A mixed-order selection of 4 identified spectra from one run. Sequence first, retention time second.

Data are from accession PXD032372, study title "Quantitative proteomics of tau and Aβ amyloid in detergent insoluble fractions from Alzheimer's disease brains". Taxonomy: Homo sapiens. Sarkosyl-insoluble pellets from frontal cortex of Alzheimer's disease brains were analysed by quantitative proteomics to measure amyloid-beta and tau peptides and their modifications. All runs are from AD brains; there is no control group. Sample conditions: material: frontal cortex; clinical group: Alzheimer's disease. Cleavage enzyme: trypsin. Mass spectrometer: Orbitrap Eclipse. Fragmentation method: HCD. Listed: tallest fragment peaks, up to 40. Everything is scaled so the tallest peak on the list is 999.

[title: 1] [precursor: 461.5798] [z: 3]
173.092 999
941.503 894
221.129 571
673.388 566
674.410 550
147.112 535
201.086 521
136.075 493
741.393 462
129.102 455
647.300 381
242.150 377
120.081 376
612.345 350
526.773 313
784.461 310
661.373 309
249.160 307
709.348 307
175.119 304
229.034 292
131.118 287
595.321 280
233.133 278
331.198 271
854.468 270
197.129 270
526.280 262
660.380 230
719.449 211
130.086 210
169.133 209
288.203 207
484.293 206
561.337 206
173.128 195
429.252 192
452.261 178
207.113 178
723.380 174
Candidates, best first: {"AELQSLEQSHLK": "99%"}
Peaks accounted for: y_1-H2O+ (129.102), y_1-NH3+ (130.086), y_1+ (147.112), a_2+ (173.092), b_2+ (201.086), y_4+ (484.293), y_9-H2O++ (526.280), y_9-NH3++ (526.773), y_5-NH3+ (595.321), y_5+ (612.345), y_6-H2O+ (723.380), y_6+ (741.393), y_7+ (854.468), y_8+ (941.503)
RT (min): 41.6

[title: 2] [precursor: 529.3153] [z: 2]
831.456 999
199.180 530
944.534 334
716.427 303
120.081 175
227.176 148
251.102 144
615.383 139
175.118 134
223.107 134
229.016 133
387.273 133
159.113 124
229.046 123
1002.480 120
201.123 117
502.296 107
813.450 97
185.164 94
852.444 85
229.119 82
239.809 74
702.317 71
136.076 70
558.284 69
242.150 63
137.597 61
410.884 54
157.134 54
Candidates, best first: {"ILDTIDIVR": "99%"}
Peaks accounted for: y_1+ (175.118), a_2+ (199.180), LD-CO internal (201.123), b_2+ (227.176), LD internal (229.119), y_3+ (387.273), y_4+ (502.296), y_5+ (615.383), y_6+ (716.427), y_7-H2O+ (813.450), y_7+ (831.456), y_8+ (944.534)
RT (min): 75.0

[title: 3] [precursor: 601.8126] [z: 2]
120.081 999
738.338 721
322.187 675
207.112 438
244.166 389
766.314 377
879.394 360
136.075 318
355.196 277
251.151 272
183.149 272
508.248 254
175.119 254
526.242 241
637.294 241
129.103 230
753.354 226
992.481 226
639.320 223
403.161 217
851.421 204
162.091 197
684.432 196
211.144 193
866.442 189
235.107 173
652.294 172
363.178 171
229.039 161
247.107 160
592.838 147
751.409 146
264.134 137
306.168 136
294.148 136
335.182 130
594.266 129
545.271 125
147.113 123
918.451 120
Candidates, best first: {"LPILGDAC[Carbamidomethyl]STR": "99%"}
Peaks accounted for: y_1+ (175.119), a_2+ (183.149), b_2+ (211.144), y_10++ (545.271), y_5+ (594.266), y_7+ (766.314), y_8+ (879.394), y_9+ (992.481)
Probably mixed in: LHLGTTQNSLTEADFR/3 at m/z 601.64, with b_2+ (251.151), y_2+ (322.187), y_4+ (508.248), y_5+ (637.294), y_6+ (738.338), b_7+ (751.409), y_7+ (851.421)
RT (min): 60.8

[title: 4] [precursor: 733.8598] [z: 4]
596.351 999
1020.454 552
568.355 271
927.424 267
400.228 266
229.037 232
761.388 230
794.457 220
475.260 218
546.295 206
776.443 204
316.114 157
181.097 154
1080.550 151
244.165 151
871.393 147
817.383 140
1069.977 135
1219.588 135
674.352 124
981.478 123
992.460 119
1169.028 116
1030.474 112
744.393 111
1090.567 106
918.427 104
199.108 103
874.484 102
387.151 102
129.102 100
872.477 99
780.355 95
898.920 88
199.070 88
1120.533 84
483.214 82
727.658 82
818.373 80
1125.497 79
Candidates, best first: {"RATAPVPTVGEGYGYGHESELSQASAAAR": "99%"}
Peaks accounted for: PT-H2O internal (181.097), PT internal (199.108), b_4+ (400.228), y_5+ (475.260), y_6+ (546.295), a_6+ (568.355), b_6+ (596.351), y_7+ (674.352), y_8+ (761.388), b_8-H2O+ (776.443), y_15-NH3++ (780.355), b_8+ (794.457), y_16++ (817.383), y_9+ (874.484), y_17++ (898.920), y_18-H2O++ (918.427), y_18++ (927.424), y_20++ (1020.454), y_21++ (1069.977), y_11+ (1090.567), y_22++ (1120.533), y_23++ (1169.028), y_12+ (1219.588)
RT (min): 56.2